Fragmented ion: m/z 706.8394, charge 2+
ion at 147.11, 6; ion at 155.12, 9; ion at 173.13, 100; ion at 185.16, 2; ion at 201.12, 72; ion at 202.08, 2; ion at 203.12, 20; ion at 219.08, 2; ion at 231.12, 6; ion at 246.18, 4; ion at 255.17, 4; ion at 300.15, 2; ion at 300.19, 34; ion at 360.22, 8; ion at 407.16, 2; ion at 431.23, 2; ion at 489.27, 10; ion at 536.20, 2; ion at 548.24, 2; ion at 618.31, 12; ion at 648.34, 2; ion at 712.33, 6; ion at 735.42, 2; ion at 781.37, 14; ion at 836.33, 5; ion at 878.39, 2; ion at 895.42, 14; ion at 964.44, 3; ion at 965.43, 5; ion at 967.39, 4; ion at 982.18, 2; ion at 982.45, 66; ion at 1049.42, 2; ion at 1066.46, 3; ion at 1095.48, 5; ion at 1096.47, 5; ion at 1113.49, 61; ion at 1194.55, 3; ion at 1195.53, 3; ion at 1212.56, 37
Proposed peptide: SIVMSNYEENVK, probability 99%
Precursor mass error: -0.8 ppm | Cleavages seen: 10 of 11
Fragment annotation:
m/z 147.11: y1
m/z 173.13: a2
m/z 201.12: b2
m/z 202.08: SN internal
m/z 203.12: VM-CO internal
m/z 219.08: MS internal
m/z 231.12: VM internal
m/z 246.18: y2
m/z 300.19: b3
m/z 360.22: y3
m/z 407.16: NYE internal
m/z 431.23: b4
m/z 489.27: y4
m/z 536.20: NYEE internal
m/z 548.24: y9-H2O^2+
m/z 618.31: y5
m/z 781.37: y6
m/z 878.39: y7-NH3
m/z 895.42: y7
m/z 964.44: y8-H2O
m/z 965.43: y8-NH3
m/z 982.45: y8
m/z 1095.48: y9-H2O
m/z 1096.47: y9-NH3
m/z 1113.49: y9
m/z 1194.55: y10-H2O
m/z 1195.53: y10-NH3
m/z 1212.56: y10

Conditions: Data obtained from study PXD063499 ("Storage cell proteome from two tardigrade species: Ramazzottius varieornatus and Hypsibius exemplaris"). The study covers Ramazzottius varieornatus and Hypsibius exemplaris. Storage cells from 100 starved adults per replicate isolated in HBSS, filtered (35 µm), processed with iST kit (lysis, trypsin digestion); nanoLC C18 120 min gradient, Orbitrap Exploris 480 with FAIMS (CV -45/-60), DDA HCD. Experimental condition: material: storage cells; treatment: starved 48 h. Peptides were generated by digestion with trypsin. Run on Orbitrap Exploris 480, fragmented with HCD.